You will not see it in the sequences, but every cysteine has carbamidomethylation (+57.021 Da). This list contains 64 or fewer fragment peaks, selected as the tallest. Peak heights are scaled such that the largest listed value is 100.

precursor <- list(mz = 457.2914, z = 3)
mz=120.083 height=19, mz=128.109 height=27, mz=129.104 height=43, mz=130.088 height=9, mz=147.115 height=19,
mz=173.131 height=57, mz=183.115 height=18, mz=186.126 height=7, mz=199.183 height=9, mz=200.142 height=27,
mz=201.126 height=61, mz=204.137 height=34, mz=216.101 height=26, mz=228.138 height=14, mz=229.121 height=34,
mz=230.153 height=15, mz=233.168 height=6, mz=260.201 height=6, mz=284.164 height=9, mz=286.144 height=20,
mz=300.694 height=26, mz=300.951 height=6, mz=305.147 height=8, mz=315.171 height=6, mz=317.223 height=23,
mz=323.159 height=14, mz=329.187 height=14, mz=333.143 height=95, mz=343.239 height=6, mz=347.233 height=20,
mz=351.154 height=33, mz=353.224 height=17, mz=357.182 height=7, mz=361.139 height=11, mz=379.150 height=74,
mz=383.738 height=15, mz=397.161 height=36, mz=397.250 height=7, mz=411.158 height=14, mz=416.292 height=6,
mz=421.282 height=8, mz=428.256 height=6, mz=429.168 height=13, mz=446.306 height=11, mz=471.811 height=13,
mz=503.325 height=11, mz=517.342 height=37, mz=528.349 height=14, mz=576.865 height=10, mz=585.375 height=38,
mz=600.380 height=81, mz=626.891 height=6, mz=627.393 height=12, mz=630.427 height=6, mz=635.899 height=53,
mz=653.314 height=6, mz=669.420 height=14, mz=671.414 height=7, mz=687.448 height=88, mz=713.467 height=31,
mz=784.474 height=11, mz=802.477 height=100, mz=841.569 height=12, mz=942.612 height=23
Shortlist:
1. VTNLTKLPSVLGK, 50%
2. VTNITKLPSVLGK, 50%
These differ only by I and L, which have the same mass.
Assigned peaks, taking the likeliest candidate: y1-H2O (129.104) | y1-NH3 (130.088) | y1 (147.115) | a2 (173.131) | b2-H2O (183.115) | y2-H2O (186.126) | b2 (201.126) | y2 (204.137) | internal-PSV (284.164) | y6(2+) (300.694) | b3 (315.171) | y3 (317.223) | internal-TNL (329.187) | internal-LTK (343.239) | internal-LPSV (397.250) | y4 (416.292) | y8(2+) (421.282) | b4 (428.256) | y9(2+) (471.811) | y5 (503.325) | y10(2+) (528.349) | y11-NH3(2+) (576.865) | y11(2+) (585.375) | y6 (600.380) | y12-H2O(2+) (626.891) | y12(2+) (635.899) | y7 (713.467) | y8 (841.569) | y9 (942.612)

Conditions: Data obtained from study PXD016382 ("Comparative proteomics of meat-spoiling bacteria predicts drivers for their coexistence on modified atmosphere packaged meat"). Recorded for this sample: material: bacterial cells; medium: meat simulation medium; time: exponential growth phase. Peptides were produced with trypsin as the protease. Note that the data were acquired on Q Exactive HF-X with HCD fragmentation.